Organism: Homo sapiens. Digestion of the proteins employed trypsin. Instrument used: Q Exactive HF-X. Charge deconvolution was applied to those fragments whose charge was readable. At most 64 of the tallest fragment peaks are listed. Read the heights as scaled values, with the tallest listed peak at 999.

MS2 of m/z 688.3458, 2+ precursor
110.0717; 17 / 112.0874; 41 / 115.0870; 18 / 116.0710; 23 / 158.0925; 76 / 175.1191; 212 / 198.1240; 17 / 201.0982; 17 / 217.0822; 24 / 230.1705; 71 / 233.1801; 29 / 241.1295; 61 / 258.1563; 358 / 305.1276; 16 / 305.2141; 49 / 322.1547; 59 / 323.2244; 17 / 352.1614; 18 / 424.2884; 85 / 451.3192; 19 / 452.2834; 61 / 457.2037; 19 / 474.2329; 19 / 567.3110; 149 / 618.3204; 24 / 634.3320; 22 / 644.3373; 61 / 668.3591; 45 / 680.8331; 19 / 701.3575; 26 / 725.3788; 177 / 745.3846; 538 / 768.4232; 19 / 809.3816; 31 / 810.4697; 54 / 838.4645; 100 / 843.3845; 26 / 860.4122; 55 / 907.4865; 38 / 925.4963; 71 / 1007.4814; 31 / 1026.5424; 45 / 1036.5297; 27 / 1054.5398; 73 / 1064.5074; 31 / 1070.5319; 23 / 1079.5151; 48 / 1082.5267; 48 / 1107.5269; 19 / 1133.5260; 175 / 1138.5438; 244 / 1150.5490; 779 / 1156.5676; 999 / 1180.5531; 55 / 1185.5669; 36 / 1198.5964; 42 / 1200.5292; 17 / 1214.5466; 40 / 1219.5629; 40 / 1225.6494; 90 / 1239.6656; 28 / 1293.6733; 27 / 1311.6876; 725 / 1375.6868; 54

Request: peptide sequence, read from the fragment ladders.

The precursor ion (m/z 688.3458, charge 2+) has a neutral mass of 1374.677 Da.

y ions, from the C-terminus, starting at water plus a proton (19.018):
y1 175.1191: +156.1013 = R
y2 322.1547: +147.0356 = M(+15.99)
y? 809.3816: +487.2269 = a gap that this step does not resolve
Subtract the last y ion from the whole peptide (MH+): 566.30 = a gap that may be D + F, or M + M, after taking off the terminal +304.21 (this step gives no order)

We read the b series from the N-terminus, starting from a proton (1.007):
b1 452.2834: +451.2761 = F with the terminal +304.21
b2 567.3110: +115.0276 = D
b3 668.3591: +101.0481 = T
b4 725.3788: +57.0197 = G
b5 838.4645: +113.0857 = L/I
b6 925.4963: +87.0318 = S
b7 1054.5398: +129.0435 = E
From the end of the b ladder to the whole peptide (MH+, less water): 303.13 = a gap that may be M(+15.99) + R (this step gives no order)

So the match is [TMTpro]-FDTGLSEM[Oxidation]R, and its mass works out to 1374.677 Da. Note that the steps do not separate L from I.

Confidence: 0.99
Labelled peaks: immonium R-NH3 (112.09), y1-NH3 (158.09), y1 (175.12), y2-CH4SO (258.16), y2-NH3 (305.13), cleaved tag (305.21), y2 (322.15), a1 (424.29), b1 (452.28), y4-CH4SO (474.23), b2 (567.31), y6-CH4SO (644.34), b3 (668.36), b4 (725.38), y7-CH4SO (745.38), y7 (809.38), a5 (810.47), b5 (838.46), y8-CH4SO (860.41), b6-H2O (907.49), b6 (925.50), a7 (1026.54), b7-H2O (1036.53), b7 (1054.54), prec (1375.69)